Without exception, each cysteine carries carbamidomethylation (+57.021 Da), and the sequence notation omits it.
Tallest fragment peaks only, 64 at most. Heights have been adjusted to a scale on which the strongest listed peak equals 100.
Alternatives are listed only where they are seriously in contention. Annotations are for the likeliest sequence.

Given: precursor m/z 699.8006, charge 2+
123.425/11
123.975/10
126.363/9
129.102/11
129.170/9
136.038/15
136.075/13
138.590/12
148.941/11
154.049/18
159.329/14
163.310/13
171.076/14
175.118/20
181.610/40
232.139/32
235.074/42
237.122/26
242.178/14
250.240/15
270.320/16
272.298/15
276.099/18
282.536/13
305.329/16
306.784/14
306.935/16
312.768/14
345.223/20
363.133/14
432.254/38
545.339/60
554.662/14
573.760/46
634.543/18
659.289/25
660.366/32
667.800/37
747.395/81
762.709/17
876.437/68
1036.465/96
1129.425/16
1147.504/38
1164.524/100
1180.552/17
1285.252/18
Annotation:
- 175.12: y1 +R
- 232.14: y2 +G
- 345.22: y3 +L
- 432.25: y4 +S
- 545.34: y5 +L
- 660.37: y6 +D
- 747.40: y7 +S
- 876.44: y8 +E
- 1036.47: y9 +C
- 1164.52: y10 +Q
- 235.07: b2 +SM[Oxidation]
- 363.13: b3 +Q
- 1147.50: y10-NH3
- 573.76: y10-H2O^2+
- 171.08: b2-CH4SO
- 667.80: prec-CH4SO^2+
- 276.10: M[Oxidation]Q internal
Matches:
#1 SM[Oxidation]QCESDLSLGR (99%)
PTMs: oxidation on M2
Monoisotopic mass: 1397.5915 Da
Precursor mass error: -3.5 ppm
Cleavages seen: 10 of 11
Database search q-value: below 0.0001
Precursor neutral mass: 1397.587 Da

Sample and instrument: The protease here was trypsin. Acquisition: HCD on Orbitrap Fusion Lumos.